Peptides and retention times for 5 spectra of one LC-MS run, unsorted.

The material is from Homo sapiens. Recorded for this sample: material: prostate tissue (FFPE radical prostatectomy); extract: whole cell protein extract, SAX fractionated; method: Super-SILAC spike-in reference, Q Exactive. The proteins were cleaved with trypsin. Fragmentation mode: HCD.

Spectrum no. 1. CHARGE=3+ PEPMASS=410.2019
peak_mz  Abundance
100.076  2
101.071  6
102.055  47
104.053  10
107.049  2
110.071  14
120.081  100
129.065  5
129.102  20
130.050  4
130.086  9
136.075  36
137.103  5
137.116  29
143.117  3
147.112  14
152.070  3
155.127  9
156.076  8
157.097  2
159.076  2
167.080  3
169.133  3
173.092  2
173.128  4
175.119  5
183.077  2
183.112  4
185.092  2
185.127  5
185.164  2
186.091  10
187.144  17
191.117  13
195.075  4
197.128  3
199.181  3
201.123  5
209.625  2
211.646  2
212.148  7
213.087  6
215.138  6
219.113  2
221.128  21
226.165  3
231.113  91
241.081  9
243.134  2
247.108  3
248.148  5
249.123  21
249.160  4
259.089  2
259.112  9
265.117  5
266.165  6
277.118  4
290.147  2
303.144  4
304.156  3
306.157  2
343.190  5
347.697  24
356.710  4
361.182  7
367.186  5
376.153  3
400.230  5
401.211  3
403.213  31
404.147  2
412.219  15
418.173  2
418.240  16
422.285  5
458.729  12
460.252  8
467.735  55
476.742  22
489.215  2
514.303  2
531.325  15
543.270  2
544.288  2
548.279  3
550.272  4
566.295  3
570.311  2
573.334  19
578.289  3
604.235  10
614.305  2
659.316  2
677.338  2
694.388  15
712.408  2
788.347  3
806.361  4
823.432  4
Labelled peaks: y1 +K (147.112), y3 +RD (418.240), y3++ (209.625), y4 +I (531.325), y4++ (266.165), y5 +Y (694.388), y5++ (347.697), y6 +E (823.432), y6++ (412.219), y7++ +E (476.742), y8++ +F (550.272), y8+++ (367.186), b2 +EF (277.118), y1-H2O (129.102), y1-NH3 (130.086), y3-H2O (400.230), y3-NH3 (401.211), y4-NH3 (514.303), y6-H2O++ (403.213), y7-H2O++ (467.735), a1 (102.055), a2 (249.123), int YIRD (548.279), immonium F (120.081), immonium Y (136.075)
Rank 1: EFEEYIRDK, near certain
RT (min): 84.5

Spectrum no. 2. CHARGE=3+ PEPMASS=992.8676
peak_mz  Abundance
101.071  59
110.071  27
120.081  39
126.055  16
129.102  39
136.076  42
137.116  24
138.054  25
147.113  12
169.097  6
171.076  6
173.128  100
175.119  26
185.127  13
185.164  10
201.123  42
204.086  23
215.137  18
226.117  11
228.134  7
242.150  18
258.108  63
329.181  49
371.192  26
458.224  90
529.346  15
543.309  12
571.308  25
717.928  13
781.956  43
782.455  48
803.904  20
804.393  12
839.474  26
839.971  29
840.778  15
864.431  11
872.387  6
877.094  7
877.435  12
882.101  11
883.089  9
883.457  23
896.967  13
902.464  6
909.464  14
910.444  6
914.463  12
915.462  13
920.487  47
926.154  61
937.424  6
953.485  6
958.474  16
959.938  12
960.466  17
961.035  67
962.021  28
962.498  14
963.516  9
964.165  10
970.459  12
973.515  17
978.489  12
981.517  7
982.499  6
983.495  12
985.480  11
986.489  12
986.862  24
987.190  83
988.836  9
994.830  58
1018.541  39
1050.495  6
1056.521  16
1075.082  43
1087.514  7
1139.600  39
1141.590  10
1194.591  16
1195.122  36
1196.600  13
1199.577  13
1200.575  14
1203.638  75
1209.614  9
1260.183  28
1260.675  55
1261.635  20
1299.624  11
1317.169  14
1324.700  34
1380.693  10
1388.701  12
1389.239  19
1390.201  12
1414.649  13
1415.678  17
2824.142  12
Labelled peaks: y1 +R (175.119), y5 (529.346), y13++ (781.956), y14++ +D (839.474), y15++ +D (896.967), y16++ +K (961.035), y17++ +D (1018.541), y18++ +L (1075.082), y19++ +E (1139.600), y20++ +Q (1203.638), y21++ +I (1260.183), y22++ +E (1324.700), y23+++ +Q (926.154), b2 +SI (201.123), b3 +Q (329.181), b4 +E (458.224), b5 +I (571.308), b9 (1056.521), b11 +KD (1299.624), b12 +D (1414.649), y20-NH3++ (1195.122), a2 (173.128), a5 (543.309), prec-H2O+++ (986.862), prec-NH3+++ (987.190), int AL (185.127), int IQ (242.150), int QE (258.108), int IQE (371.192), immonium Q (101.071), immonium Y (136.076), y13++ 13C (782.455), y14++ 13C (839.971), y21++ 13C (1260.675)
Rank 1: SIQEIQELDKDDESLRKYKEALLGR, near certain
RT (min): 139.8

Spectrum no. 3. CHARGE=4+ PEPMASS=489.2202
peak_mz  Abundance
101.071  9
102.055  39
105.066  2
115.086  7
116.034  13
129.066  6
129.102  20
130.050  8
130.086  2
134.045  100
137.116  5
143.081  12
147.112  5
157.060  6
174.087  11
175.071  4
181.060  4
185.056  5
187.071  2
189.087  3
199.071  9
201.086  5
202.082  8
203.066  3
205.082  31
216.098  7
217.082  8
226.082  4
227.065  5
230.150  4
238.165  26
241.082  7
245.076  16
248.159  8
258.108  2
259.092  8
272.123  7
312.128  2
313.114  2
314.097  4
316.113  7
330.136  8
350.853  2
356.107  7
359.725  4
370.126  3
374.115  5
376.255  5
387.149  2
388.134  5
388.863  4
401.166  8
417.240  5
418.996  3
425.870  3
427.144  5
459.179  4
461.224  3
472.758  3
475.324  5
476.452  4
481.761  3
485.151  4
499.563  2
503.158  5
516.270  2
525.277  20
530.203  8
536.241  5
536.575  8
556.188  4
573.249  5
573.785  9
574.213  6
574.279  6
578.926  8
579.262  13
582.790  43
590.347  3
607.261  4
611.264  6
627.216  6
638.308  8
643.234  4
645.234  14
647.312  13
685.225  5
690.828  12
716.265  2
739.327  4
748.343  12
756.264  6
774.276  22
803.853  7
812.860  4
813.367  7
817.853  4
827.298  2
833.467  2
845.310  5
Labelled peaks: y1 +K (147.112), y2 +T (248.159), y3 +K (376.255), y4 +V (475.324), y4++ (238.165), y5 +D (590.347), y6++ +K (359.725), y7 +D (833.467), y7++ (417.240), y8++ +E (481.761), y9++ +S (525.277), y10++ +D (582.790), y10+++ (388.863), y11++ +E (647.312), y12++ +S (690.828), y13++ +D (748.343), y14++ +E (812.860), b2 +NS (202.082), b3 +Q (330.136), b4 +E (459.179), b5 +D (574.213), y1-H2O (129.102), y1-NH3 (130.086), y2-H2O (230.150), y8-H2O++ (472.758), y9-H2O++ (516.270), y10-H2O++ (573.785), y10-NH3++ (574.279), y11-H2O++ (638.308), y13-H2O++ (739.327), y14-H2O++ (803.853), b2-NH3 (185.056), b3-H2O (312.128), b3-NH3 (313.114), b6-H2O (643.234), a2 (174.087), immonium Q (101.071), immonium E (102.055), y14++ 13C (813.367)
Rank 1: NSQEDSEDSEDKDVKTK, near certain
RT (min): 26.8

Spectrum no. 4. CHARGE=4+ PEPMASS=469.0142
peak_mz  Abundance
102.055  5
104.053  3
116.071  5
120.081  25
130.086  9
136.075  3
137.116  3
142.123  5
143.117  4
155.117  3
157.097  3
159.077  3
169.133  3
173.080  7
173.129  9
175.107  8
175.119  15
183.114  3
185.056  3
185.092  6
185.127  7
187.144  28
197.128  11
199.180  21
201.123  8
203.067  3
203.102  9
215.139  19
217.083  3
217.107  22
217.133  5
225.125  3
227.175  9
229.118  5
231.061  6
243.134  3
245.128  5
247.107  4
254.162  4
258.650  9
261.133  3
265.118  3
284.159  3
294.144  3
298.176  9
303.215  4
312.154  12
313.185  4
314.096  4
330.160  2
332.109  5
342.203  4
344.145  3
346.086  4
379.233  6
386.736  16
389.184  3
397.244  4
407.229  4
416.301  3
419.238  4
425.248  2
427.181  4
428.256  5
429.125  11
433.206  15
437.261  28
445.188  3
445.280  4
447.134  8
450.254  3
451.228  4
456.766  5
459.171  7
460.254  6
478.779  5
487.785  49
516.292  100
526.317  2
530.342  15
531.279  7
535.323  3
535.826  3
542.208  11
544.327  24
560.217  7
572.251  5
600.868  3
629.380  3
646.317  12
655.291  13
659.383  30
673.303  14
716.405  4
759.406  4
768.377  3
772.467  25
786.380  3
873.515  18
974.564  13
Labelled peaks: y1 +R (175.119), y2 +K (303.215), y3 +L (416.301), y4 +N (530.342), y5 +E (659.383), y6 +L (772.467), y6++ (386.736), y7 +T (873.515), y7++ (437.261), y8 +T (974.564), y8++ (487.785), y9++ +I (544.327), y10++ +I (600.868), b2 +IL (227.175), b3 +D (342.203), b5 +DD (572.251), b6 +T (673.303), b7 +I (786.380), y7-H2O++ (428.256), y8-H2O++ (478.779), y9-H2O++ (535.323), b6-H2O (655.291), b7-H2O (768.377), a2 (199.180), int DDT-H2O (314.096), int DDT (332.109), int LDD (344.145), int DDD (346.086), int DDDT (447.134), int LDDD (459.171), immonium E (102.055), y9-H2O++ 13C (535.826)
Rank 1: ILDDDTIITTLENLKR, near certain
RT (min): 184.4

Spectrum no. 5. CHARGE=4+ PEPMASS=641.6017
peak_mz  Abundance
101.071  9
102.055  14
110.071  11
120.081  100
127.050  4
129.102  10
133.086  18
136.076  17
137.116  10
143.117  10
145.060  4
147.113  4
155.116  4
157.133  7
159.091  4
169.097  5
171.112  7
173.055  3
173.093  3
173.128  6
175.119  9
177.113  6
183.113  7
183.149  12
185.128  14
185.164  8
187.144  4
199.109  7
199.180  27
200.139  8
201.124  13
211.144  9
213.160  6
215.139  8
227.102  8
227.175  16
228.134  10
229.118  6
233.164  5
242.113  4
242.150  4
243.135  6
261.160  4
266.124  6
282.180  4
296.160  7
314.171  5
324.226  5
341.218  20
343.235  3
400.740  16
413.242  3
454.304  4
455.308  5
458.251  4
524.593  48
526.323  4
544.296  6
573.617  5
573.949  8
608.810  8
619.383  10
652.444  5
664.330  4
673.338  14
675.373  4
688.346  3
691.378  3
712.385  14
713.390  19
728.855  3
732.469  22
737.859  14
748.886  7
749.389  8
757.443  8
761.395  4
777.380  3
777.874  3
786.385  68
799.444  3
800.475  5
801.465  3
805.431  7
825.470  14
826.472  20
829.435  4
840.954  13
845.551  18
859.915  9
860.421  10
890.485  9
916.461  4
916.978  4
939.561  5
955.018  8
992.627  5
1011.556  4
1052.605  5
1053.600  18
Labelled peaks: y1 +R (175.119), y7 (800.475), y7++ (400.740), y8++ +N(deam) (458.251), y10++ +AT (544.296), y11++ +E (608.810), y12++ +E (673.338), y13++ +E (737.859), y14++ +P (786.385), y14+++ (524.593), y15++ +F (859.915), y15+++ (573.617), y16++ +L (916.461), b2 +LP (211.144), b6 (619.383), b7 +L (732.469), b8 +L (845.551), b9 +F (992.627), y12-H2O++ (664.330), y13-H2O++ (728.855), y14-H2O++ (777.380), y14-NH3++ (777.874), a2 (183.149), int GL-CO (143.117), int N(deam)G-CO (145.060), int GL (171.112), int N(deam)G (173.055), int AT (173.093), int PT (199.109), int LL-CO (199.180), int PE (227.102), int LL (227.175), int LF-CO (233.164), int LF (261.160), int PPT (296.160), int PLL (324.226), int EGLL (413.242), immonium E (102.055), immonium F (120.081), y15+++ 13C (573.949), y15++ 13C (860.421)
Rank 1: LPPTPLLLFPEEEATN(deam)GREGLLR, near certain
RT (min): 197.5